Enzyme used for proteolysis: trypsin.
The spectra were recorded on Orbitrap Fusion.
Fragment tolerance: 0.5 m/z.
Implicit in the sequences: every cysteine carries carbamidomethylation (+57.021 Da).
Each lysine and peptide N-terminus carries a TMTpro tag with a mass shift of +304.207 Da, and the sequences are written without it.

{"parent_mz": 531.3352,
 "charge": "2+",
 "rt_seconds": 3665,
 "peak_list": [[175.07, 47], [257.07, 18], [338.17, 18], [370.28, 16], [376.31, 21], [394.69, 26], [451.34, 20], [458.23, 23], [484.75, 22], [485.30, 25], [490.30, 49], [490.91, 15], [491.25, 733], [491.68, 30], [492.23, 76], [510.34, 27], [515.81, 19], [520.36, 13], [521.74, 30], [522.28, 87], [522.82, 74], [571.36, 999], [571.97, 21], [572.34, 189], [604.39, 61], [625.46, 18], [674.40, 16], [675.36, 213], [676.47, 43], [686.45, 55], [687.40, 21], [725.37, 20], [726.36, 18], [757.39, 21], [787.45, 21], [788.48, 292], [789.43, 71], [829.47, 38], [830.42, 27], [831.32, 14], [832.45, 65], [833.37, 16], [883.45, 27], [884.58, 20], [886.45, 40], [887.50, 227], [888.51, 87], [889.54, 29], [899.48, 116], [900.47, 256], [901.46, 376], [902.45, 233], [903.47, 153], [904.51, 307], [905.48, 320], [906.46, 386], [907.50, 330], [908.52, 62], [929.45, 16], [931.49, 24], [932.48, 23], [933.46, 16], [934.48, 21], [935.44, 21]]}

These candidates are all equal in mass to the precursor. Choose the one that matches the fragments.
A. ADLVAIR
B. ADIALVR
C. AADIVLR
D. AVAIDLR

The answer is B.

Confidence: secure, 99%
Fragment annotation: y1 = 175.07, b1 = 376.31, y4 = 458.23, b2 = 491.25, parent-H2O++ = 522.28, y5 = 571.36, b3 = 604.39, b4 = 675.36, b4 isotope = 676.47, y6 = 686.45, y6 isotope = 687.40, b5 = 788.48, b5 isotope = 789.43, b6 = 887.50, b6 isotope = 888.51